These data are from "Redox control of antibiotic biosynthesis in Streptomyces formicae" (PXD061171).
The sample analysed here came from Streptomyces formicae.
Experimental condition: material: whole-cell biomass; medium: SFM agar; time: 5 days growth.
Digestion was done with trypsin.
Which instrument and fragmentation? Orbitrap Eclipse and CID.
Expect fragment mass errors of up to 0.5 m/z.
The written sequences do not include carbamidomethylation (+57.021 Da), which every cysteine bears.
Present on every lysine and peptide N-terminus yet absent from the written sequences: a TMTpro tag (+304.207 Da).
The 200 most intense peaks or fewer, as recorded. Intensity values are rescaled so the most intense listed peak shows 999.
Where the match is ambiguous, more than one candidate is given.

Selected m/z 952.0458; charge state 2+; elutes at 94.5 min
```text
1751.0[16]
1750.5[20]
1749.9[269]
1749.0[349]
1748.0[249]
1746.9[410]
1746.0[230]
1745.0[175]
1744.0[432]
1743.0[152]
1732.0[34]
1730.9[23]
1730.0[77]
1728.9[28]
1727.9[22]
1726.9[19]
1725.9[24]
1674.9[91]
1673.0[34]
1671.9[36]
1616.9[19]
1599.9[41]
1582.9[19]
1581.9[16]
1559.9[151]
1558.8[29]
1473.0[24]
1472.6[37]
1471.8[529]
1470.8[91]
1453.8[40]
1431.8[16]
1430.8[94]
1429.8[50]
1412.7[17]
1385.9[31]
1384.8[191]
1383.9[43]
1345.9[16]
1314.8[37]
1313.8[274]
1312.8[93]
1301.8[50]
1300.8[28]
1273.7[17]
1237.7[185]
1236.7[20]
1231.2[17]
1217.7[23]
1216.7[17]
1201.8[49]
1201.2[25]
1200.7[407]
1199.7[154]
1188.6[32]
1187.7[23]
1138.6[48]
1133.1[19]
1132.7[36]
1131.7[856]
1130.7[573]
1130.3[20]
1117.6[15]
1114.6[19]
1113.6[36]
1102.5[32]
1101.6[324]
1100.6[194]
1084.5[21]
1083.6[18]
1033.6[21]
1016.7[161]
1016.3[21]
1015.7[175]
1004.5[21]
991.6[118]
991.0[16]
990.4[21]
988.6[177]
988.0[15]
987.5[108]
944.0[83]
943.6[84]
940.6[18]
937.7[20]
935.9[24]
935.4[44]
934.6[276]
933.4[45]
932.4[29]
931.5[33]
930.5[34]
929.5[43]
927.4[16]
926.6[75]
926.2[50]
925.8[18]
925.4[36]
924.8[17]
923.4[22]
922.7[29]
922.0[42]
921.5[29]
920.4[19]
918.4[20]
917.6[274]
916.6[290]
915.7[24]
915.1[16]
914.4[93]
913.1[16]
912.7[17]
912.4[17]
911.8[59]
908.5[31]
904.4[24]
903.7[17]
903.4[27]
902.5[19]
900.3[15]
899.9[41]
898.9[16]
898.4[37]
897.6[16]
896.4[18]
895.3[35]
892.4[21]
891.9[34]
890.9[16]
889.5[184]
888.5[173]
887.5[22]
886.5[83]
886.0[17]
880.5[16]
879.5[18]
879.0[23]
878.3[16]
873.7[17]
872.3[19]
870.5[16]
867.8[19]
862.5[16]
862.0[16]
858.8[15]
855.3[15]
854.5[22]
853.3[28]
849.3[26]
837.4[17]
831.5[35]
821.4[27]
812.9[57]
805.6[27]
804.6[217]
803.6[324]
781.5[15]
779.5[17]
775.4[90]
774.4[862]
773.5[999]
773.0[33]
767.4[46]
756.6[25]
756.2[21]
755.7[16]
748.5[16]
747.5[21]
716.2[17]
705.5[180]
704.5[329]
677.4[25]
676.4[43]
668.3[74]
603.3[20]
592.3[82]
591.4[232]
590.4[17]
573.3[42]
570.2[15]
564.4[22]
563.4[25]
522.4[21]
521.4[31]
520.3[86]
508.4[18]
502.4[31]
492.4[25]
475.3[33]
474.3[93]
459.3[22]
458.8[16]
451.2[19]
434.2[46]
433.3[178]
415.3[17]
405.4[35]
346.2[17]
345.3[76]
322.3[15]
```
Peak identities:
y3+	345.3
y4+	474.3
y7+	773.5
y8+	888.5
y9+	987.5
y10+	1100.6
y11+	1199.7
y12+	1312.8
y13+	1383.9
y14+	1470.8
b1+	433.3
b2+	520.3
b3+	591.4
b4+	704.5
b5+	803.6
b6+	916.6
b7+	1015.7
b8+	1130.7
b9+	1187.7
b10+	1300.8
b11+	1429.8
b12+	1558.8
y14-NH3+	1453.8
b2-H2O+	502.4
b3-H2O+	573.3
b8-NH3+	1113.6
a1+	405.4
a2+	492.4
a3+	563.4
a4+	676.4
precursor-NH3++	944.0
b1+ isotope	434.2
y4+ isotope	475.3
b2+ isotope	521.4
b3+ isotope	592.3
b4+ isotope	705.5
b5+ isotope	804.6
b8-NH3+ isotope	1114.6
Match: QSAIVLVDGLEEGLR (confidence 60%); QSAIVLVDGIEEGLR (confidence 40%)
Leucine and isoleucine cannot be told apart here.